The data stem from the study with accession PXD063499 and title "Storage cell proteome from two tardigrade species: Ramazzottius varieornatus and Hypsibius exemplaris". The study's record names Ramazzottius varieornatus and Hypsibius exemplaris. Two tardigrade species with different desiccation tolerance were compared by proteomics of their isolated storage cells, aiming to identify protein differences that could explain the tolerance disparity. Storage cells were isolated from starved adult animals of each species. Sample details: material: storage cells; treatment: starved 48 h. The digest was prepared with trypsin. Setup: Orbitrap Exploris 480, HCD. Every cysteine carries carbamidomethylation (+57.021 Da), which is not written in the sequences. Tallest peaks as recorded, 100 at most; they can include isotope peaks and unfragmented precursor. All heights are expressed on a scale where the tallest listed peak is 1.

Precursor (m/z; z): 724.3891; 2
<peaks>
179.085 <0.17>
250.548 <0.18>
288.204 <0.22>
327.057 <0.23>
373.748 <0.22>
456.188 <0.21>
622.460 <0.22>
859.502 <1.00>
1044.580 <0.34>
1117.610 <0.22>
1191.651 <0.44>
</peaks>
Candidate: QQFNAPLFVDLR
Probability correct: 0.90
Close rivals: none in contention
Molecular formula: C67H102N18O18
Order not shown by the fragments: N4-A5, P6-D10, L11-R12
Interpreted peaks: y2 at 288.204 | y7 at 859.502 | y9 at 1044.580 | y10 at 1191.651